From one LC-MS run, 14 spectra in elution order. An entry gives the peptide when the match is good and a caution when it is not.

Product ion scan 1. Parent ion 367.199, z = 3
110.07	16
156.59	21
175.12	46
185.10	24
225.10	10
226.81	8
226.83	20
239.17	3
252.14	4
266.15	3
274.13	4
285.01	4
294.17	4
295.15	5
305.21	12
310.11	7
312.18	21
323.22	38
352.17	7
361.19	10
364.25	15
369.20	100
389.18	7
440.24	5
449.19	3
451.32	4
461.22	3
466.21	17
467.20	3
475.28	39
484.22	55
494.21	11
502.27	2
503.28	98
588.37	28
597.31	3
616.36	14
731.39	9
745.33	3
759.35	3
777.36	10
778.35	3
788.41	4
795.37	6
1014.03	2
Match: [+304.2071]-Q[-17.0265]SLDGHR (75%) / something else (25%)
Peak assignments: 369.20: y3, 503.28: b2, 484.22: y4, 175.12: y1, 475.28: a2, 588.37: a3, 185.10: y3 2+, 312.18: y2, 156.59: y2 2+, 466.21: y4-H2O, 110.07: imm(H), 616.36: b3, 305.21: cleaved tag, 361.19: p-H2O 3+, 731.39: b4, 310.11: DGH internal, 352.17: y3-NH3, 295.15: y2-NH3, 788.41: b5, 294.17: y2-H2O, 467.20: y4-NH3, 597.31: y5

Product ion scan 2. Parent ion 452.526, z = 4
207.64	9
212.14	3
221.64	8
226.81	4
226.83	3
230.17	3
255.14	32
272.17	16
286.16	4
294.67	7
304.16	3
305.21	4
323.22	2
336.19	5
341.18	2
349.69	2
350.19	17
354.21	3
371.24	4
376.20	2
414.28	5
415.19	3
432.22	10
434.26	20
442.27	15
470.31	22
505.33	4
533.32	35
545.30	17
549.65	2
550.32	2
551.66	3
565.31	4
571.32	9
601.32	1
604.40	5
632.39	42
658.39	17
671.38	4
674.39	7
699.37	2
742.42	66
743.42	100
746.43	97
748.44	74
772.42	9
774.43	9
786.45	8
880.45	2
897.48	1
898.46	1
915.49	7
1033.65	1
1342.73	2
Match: not identified

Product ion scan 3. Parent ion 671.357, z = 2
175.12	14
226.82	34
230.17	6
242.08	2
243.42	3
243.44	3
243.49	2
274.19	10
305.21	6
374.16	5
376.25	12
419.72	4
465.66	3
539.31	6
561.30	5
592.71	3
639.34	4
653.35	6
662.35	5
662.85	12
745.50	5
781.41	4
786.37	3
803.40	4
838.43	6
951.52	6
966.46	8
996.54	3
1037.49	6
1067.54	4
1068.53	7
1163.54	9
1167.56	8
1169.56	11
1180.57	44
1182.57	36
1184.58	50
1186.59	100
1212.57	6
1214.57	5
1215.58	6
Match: [+304.2071]-AYNQGLSER (99%)
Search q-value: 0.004; Termini: one end was not made by the enzyme
Peak assignments: 175.12: y1, 662.85: p-NH3 2+, 376.25: b1, 966.46: y8, 951.52: b6, 838.43: b5, 653.35: b3, 305.21: cleaved tag, 539.31: b2, 561.30: y5, 662.35: p-H2O 2+, 374.16: y3-NH3, 803.40: y7, 781.41: b4, 786.37: y7-NH3

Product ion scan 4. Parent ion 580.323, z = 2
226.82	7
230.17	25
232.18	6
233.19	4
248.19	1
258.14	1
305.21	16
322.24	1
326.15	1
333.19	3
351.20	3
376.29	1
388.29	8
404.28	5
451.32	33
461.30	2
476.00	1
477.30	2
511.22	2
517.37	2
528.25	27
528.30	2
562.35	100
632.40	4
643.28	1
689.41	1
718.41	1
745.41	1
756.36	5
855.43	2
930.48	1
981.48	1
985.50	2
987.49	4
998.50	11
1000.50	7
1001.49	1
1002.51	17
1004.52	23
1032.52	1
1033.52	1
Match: [+304.2071]-VIDGAD[-18.0106]GAR (35%) / something else (65%)
Peak assignments: 528.25: y6, 305.21: cleaved tag, 756.36: y8, 404.28: b1, 632.40: b3, 511.22: y6-NH3, 517.37: b2, 689.41: b4, 376.29: a1, 643.28: y7

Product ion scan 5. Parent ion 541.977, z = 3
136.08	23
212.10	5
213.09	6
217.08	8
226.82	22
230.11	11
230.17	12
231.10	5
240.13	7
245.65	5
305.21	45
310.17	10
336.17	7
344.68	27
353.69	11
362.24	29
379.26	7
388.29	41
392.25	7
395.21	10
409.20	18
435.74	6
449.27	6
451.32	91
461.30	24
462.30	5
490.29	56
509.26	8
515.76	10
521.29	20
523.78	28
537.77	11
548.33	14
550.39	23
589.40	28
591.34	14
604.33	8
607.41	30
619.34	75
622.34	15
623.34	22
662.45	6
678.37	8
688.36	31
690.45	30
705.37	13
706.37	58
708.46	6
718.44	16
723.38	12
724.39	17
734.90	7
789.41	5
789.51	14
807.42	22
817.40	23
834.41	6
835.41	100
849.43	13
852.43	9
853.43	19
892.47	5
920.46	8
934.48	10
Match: [+304.2071]-GQESEVT[-18.0106]GVK[+304.2071] (90%)
Peak assignments: 835.41: b5, 451.32: y1, 619.34: b3, 706.37: b4, 490.29: b2, 305.21: cleaved tag, 688.36: b4-H2O, 607.41: y3, 690.45: y4, 362.24: b1, 589.40: y3-H2O, 550.39: y2, 817.40: b5-H2O, 807.42: a5, 623.34: y9-NH3 2+, 789.51: y5, 591.34: a3, 934.48: b6, 217.08: ES internal, 678.37: a4, 240.13: VT[-18.0106]G internal, 462.30: a2

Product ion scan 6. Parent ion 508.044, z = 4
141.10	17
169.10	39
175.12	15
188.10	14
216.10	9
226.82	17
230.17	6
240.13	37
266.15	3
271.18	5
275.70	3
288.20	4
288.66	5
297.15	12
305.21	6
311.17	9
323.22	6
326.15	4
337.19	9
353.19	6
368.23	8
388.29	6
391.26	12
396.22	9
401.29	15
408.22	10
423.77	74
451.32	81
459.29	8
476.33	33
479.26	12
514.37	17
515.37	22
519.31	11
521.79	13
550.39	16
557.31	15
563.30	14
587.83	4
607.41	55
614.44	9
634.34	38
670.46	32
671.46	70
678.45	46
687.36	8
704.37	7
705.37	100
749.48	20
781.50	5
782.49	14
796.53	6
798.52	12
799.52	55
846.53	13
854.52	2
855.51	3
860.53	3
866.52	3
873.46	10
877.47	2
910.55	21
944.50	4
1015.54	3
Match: [+304.2071]-Q[+0.9840]EAAPAAAPAPAAGVK[+304.2071] (98%)
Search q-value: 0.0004
Peak assignments: 705.37: b4, 451.32: y1, 423.77: y6 2+, 607.41: y3, 678.45: y4, 169.10: AP internal, 634.34: b3, 240.13: AAP internal, 749.48: y5, 141.10: AP-CO internal, 550.39: y2, 563.30: b2, 846.53: y6, 479.26: PAAAPA internal, 297.15: PAAG internal, 873.46: b6, 408.22: PAAAP internal, 396.22: PAAGV internal, 337.19: APAP internal, 311.17: AAPA internal, 459.29: y7 2+, 687.36: b4-H2O, 305.21: cleaved tag, 944.50: b7, 266.15: PAP internal, 275.70: y2 2+, 1015.54: b8

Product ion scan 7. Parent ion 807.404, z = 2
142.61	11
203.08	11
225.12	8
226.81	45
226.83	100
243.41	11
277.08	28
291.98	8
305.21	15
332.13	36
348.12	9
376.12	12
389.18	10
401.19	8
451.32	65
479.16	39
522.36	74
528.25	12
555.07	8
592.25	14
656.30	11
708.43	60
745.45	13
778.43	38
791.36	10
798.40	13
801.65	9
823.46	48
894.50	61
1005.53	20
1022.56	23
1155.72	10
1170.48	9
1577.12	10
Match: MAEM[+15.9949]IQADWAK[+304.2071] (98%)
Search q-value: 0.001
Peak assignments: 522.36: y2, 451.32: y1, 894.50: y5, 708.43: y3, 823.46: y4, 479.16: b4, 332.13: b3, 277.08: EM[+15.9949] internal, 1022.56: y6, 1005.53: y6-NH3, 305.21: cleaved tag, 592.25: b5, 798.40: p-H2O 2+, 528.25: b5-CH4SO, 203.08: b2, 656.30: b6-CH4SO, 389.18: M[+15.9949]IQ internal, 348.12: AEM[+15.9949] internal

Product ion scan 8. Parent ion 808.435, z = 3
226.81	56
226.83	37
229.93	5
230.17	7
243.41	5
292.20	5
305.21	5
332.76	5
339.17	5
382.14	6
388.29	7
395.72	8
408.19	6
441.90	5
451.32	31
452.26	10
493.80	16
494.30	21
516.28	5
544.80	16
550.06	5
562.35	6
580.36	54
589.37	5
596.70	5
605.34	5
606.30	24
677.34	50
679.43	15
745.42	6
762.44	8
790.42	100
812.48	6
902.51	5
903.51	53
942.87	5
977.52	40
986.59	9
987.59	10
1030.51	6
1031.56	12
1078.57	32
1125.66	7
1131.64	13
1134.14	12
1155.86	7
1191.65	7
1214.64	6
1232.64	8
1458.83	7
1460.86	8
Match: [+304.2071]-EGDALLQGGSLTGN[-17.0265]GSVEK[+304.2071] (70%) / something else (30%)
Peak assignments: 790.42: b5, 580.36: y2, 903.51: b6, 677.34: b4, 977.52: y7, 1078.57: y8, 451.32: y1, 606.30: b3, 679.43: y3, 1031.56: b7, 1232.64: b10, 1191.65: y9, 562.35: y2-H2O, 1214.64: b10-H2O, 305.21: cleaved tag

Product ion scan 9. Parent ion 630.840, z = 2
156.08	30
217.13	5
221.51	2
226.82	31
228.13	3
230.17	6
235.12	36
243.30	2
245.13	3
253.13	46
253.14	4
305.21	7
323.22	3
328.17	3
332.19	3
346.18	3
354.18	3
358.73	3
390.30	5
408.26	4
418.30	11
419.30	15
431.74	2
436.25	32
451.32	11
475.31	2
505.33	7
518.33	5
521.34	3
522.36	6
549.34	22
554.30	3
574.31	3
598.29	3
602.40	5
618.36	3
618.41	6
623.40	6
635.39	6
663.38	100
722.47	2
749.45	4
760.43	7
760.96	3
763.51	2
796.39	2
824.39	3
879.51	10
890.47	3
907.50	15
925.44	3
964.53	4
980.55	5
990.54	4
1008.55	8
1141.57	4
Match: [+304.2071]-MLNPFTPH (99%)
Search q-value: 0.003; Termini: one end was not made by the enzyme
Peak assignments: 663.38: b3, 253.13: y2, 235.12: y2-H2O, 436.25: b1, 156.08: y1, 549.34: b2, 907.50: b5, 879.51: a5, 1008.55: b6, 305.21: cleaved tag, 760.43: b4, 635.39: a3, 217.13: PF-CO internal, 980.55: a6, 990.54: b6-H2O, 408.26: a1, 245.13: PF internal, 228.13: LN internal, 521.34: a2, 346.18: PFT internal, 354.18: y3, 598.29: y5, 328.17: PFT-H2O internal, 890.47: b5-NH3

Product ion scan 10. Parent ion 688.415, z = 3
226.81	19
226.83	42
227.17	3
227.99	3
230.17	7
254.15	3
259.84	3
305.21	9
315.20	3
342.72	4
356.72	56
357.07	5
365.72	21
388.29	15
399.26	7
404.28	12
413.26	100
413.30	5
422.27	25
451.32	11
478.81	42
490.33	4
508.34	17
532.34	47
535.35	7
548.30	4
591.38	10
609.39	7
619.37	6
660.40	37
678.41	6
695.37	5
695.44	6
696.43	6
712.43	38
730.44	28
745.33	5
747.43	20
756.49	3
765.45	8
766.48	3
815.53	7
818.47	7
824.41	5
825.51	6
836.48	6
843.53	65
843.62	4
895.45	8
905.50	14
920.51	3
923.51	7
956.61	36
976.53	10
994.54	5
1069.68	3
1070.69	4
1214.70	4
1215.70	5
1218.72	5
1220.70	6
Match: none found

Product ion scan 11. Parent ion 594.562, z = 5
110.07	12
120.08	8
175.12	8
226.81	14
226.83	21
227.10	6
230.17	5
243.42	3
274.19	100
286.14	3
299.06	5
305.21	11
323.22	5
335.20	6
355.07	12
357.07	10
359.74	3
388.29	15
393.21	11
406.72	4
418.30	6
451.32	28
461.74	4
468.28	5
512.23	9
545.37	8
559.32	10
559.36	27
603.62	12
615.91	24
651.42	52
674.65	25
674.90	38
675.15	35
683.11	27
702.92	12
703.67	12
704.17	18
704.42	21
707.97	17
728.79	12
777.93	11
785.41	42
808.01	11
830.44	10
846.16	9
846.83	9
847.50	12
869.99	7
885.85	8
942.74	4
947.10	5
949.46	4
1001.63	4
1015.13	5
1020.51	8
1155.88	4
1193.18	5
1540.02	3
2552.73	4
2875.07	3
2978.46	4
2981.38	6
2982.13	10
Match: [+304.2071]-LK[+304.2071]D[-18.0106]GLLAIAEK[+304.2071]HPEIGDVR (85%) / something else (15%)
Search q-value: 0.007
Peak assignments: 274.19: y2, 651.42: b7 2+, 785.41: y7, 683.11: b11 3+, 559.36: b5 2+, 615.91: b6 2+, 707.97: b8 2+, 728.79: b12 3+, 110.07: imm(H), 808.01: b10 2+, 393.21: y7 2+, 777.93: y11 2+, 305.21: cleaved tag, 559.32: y5, 512.23: PEIGD internal, 175.12: y1, 869.99: y13 2+, 418.30: b1, 227.10: PE internal, 461.74: y8 2+, 286.14: IGD internal

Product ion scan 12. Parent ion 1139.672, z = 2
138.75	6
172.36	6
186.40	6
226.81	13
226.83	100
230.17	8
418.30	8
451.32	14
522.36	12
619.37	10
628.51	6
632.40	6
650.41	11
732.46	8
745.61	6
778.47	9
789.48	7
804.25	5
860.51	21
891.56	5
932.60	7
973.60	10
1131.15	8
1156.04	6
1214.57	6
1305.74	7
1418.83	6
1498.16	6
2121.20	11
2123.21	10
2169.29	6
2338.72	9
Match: [+304.2071]-INSLGALTGGQALQQAK[+304.2071] (99%)
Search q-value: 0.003; Termini: one end was not made by the enzyme
Peak assignments: 860.51: b6, 451.32: y1, 522.36: y2, 650.41: y3, 973.60: b7, 619.37: b3, 778.47: y4, 418.30: b1, 1131.15: p-NH3 2+, 732.46: b4, 1305.74: y10, 789.48: b5, 632.40: y3-H2O, 1418.83: y11, 891.56: y5

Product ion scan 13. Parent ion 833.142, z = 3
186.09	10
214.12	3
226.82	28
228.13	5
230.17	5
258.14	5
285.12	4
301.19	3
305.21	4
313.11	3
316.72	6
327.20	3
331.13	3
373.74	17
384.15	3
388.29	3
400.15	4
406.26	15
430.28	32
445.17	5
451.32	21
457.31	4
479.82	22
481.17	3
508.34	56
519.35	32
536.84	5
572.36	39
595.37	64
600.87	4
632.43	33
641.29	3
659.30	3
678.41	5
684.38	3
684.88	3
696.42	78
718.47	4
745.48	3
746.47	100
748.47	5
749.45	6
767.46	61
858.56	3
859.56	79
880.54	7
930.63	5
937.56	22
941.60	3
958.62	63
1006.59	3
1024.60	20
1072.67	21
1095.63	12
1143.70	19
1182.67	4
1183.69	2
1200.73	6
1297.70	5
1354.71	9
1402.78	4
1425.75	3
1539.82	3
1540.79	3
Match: [+304.2071]-TILNLVNAGN[+0.9840]SASGLATSGK[+304.2071] (99%)
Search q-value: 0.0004
Peak assignments: 746.47: b4, 859.56: b5, 696.42: y4, 595.37: y3, 958.62: b6, 767.46: y5, 508.34: y2, 632.43: b3, 519.35: b2, 937.56: y7, 1072.67: b7, 451.32: y1, 1024.60: y8, 1143.70: b8, 406.26: b1, 1095.63: y9, 186.09: NA internal, 1354.71: y12, 880.54: y6, 1200.73: b9, 749.45: y5-H2O, 258.14: SGL internal, 930.63: a6, 228.13: LN internal, 1297.70: y11, 678.41: y4-H2O, 1182.67: y10, 1402.78: b11, 305.21: cleaved tag, 718.47: a4, 331.13: AGN[+0.9840]S internal, 1006.59: y8-H2O, 214.12: VN internal, 327.20: NLV internal, 1425.75: y13, 941.60: b6-NH3, 1183.69: b9-NH3

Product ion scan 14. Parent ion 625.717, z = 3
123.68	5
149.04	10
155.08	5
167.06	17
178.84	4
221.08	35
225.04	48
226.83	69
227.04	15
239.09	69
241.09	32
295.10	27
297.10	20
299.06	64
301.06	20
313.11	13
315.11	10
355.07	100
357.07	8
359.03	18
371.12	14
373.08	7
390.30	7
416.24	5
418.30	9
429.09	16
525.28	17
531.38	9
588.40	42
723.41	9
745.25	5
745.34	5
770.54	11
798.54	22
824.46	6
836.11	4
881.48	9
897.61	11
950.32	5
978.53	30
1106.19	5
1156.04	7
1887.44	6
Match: [+304.2071]-LLGPIVPGTVVPN[-17.0265]GVR (70%) / something else (30%)
Peak assignments: 588.40: b3, 978.53: y10, 798.54: b5, 525.28: y5, 897.61: b6, 770.54: a5, 418.30: b1, 531.38: b2, 723.41: y7, 881.48: y9, 390.30: a1, 824.46: y8

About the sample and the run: The proteins underwent trypsin digestion. Instrument of acquisition: Orbitrap Fusion Lumos.